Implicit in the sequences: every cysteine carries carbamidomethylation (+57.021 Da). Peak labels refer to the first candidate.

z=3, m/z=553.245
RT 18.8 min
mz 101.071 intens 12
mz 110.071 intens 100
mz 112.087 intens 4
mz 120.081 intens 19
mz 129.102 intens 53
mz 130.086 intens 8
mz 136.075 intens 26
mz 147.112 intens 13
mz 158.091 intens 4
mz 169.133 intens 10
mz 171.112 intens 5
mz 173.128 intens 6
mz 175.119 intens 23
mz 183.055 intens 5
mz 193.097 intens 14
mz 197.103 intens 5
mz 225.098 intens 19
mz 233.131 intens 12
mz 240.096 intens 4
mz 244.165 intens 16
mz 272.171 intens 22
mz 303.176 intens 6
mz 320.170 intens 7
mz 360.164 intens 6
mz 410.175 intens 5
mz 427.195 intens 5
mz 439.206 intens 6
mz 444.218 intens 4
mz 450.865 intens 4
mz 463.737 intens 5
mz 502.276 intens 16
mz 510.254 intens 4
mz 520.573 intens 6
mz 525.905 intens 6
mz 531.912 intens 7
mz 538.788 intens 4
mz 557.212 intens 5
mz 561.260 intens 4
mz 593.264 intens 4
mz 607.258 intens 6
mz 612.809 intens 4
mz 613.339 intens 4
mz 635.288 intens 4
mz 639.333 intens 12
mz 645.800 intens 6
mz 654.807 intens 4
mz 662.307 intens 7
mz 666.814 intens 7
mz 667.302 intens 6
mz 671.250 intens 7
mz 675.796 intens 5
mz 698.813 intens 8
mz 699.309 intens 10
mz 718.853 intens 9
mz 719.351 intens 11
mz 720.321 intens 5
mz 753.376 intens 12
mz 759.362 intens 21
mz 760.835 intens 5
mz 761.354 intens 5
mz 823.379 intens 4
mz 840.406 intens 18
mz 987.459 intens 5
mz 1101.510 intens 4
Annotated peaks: 175.119 [y1], 502.276 [y4], 639.333 [y5], 320.170 [y5(2+)], 753.376 [y6], 840.406 [y7], 987.459 [y8], 1101.510 [y9], 760.835 [y13(2+)], 225.098 [b2], 410.175 [b4], 557.212 [b5], 671.250 [b6], 158.091 [y1-17], 823.379 [y7-17], 607.258 [b6-64], 197.103 [a2], 531.912 [parent-64(3+)], 110.071 [imm(H)], 112.087 [imm(R-17)], 120.081 [imm(F)]
Proposed peptide: HSANM[Oxidation]NFSNHNNVR
Confidence in the match: 0.99
Explained intensity: 42% | Backbone bonds with an ion: 10 of 13 | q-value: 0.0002 | Source protein: Erbin (ERBIN, Q96RT1) | Species: Homo sapiens | Precursor neutral mass: 1656.713 Da | Order taken from the database: A3-N4, N11-V13

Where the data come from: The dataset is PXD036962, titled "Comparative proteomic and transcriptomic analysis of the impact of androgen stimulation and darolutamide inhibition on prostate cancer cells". The biological material was derived from Homo sapiens. Experimental condition: strain: VCaP; material: prostate cancer cell line. Proteins were proteolysed with trypsin. The mass spectrometer used was Q Exactive Plus, with HCD as the fragmentation method.